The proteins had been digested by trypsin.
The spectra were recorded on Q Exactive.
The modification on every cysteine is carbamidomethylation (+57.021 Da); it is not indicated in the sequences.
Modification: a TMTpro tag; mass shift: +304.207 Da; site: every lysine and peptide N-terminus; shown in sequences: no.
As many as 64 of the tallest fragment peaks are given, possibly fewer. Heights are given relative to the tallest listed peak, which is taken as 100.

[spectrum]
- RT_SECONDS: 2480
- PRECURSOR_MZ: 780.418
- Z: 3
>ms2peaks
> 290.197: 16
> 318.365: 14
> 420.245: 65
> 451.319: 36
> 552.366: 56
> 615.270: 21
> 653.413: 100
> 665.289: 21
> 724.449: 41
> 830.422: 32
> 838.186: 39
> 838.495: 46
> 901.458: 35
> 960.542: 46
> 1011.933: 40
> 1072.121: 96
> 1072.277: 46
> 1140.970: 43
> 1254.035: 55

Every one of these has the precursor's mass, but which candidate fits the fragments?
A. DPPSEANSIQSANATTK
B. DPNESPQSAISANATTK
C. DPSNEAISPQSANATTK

A, sequence DPPSEANSIQSANATTK. The b and y ions that match come to 8 for A, 6 for B and 6 for C.

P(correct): 99%
Fragment annotation:
420.25  b1
451.32  y1
552.37  y2
653.41  y3
724.45  y4
830.42  b5
838.50  y5
901.46  b6